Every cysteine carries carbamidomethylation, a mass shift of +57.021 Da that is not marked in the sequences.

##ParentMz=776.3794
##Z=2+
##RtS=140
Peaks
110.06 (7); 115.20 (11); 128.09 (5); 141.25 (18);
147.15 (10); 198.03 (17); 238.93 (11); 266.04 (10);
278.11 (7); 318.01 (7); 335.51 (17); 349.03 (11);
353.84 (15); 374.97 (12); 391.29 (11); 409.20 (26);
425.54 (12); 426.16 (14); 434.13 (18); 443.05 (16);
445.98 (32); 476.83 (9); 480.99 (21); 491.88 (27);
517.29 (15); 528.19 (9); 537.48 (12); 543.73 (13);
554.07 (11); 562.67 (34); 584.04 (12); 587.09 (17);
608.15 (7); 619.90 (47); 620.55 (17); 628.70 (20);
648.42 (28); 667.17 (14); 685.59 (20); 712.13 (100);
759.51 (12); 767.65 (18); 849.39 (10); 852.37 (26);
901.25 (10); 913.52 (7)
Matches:
* QCHKPQQQAPAMK - 99%
Mods: only the fixed ones
Chemical formula: C64H106N22O19S2
Theoretical neutral mass: 1550.7446 Da
Measured neutral mass: 1550.744 Da
Residues the ladder does not order: C2-H3, K4-P5
Marked peaks:
110.06	H immonium
147.15	y1
278.11	y2
349.03	y3
409.20	b3-NH3
426.16	b3
445.98	y4
517.29	y5
554.07	b4 or b9++
712.13	y12++
767.65	prec-H2O++
901.25	y8

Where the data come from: Enzyme used for proteolysis: trypsin. The mass spectrometer used for acquisition was Orbitrap Fusion Lumos. Fragment tolerance: 0.5 m/z.